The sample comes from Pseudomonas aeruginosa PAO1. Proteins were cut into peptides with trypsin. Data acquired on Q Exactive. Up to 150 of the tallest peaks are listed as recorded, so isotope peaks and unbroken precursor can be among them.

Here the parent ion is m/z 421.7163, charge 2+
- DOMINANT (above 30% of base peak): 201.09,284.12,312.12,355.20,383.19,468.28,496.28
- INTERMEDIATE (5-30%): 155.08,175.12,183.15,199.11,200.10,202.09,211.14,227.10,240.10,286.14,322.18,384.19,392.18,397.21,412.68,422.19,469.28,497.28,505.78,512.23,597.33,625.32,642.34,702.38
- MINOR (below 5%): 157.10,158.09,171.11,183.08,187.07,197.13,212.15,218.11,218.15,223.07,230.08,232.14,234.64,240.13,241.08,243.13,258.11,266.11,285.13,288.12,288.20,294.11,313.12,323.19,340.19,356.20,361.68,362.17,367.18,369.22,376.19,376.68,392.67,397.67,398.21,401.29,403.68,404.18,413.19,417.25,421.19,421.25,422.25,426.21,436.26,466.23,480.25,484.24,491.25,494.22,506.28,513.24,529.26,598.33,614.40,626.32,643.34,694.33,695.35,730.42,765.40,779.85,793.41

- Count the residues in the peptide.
  The peptide is 8 residues long.

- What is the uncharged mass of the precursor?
  A neutral mass of 841.418 Da follows from (m/z − 1.00728) × 2.

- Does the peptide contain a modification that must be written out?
  None.

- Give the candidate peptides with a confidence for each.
  LPEGVEQA (high)

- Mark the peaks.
  a2: 183.15
y2-H2O: 200.10
y2-NH3: 201.09
y2-NH3 isotope: 202.09
b2: 211.14
b2 isotope: 212.15
y2: 218.11
internal-PEG-H2O: 266.11
internal-PEG: 284.12
internal-PEG isotope: 285.13
internal-EGV: 286.14
b3: 340.19
a4: 369.22
internal-PEGV: 383.19
internal-PEGV isotope: 384.19
b4: 397.21
b4 isotope: 398.21
a5: 468.28
a5 isotope: 469.28
b5: 496.28
b5 isotope: 497.28
internal-PEGVE: 512.23
internal-PEGVE isotope: 513.24
a6: 597.33
a6 isotope: 598.33
b6: 625.32
b6 isotope: 626.32

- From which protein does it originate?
  Protein PilJ (pilJ, P42257), residues 675 to 682.